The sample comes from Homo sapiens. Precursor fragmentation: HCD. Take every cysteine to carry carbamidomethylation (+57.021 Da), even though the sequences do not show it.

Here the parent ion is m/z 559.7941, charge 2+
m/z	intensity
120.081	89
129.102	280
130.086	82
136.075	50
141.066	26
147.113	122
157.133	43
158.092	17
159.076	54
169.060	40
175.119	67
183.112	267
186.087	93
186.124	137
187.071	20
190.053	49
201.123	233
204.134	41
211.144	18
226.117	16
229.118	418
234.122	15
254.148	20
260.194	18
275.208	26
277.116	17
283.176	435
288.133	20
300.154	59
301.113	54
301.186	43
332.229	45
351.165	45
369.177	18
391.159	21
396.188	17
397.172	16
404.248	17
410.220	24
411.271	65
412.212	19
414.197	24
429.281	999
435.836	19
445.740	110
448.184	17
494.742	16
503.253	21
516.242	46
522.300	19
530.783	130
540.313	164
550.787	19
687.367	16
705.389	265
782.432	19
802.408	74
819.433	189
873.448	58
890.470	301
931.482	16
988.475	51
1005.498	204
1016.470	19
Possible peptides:
* LDANFEPGKK: secure
Mass error: -2.8 ppm
Intensity explained: 81%
Bonds covered: 8 of 9
From protein: Ubiquitin carboxyl-terminal hydrolase 47 (USP47, Q96K76)
Protein positions: 113-122
Organism: Homo sapiens
Neutral mass: 1117.574 Da
Residues the ladder does not order: F5-E6
Annotation:
mz,ion
147.113,y1
275.208,y2
332.229,y3
429.281,y4
705.389,y6
819.433,y7
410.220,y7(2+)
890.470,y8
445.740,y8(2+)
1005.498,y9
503.253,y9(2+)
229.118,b2
300.154,b3
414.197,b4
129.102,y1-H2O
130.086,y1-NH3
411.271,y4-H2O
540.313,y5-H2O
802.408,y7-NH3
873.448,y8-NH3
988.475,y9-NH3
494.742,y9-NH3(2+)
396.188,b4-H2O
397.172,b4-NH3
201.123,a2
550.787,p-H2O(2+)
158.092,int. AN-CO
159.076,int. DA-CO
186.087,int. AN
186.124,int. GK
187.071,int. DA
277.116,int. FE
283.176,int. PGK
301.113,int. DAN
391.159,int. NFE
448.184,int. DANF
120.081,imm F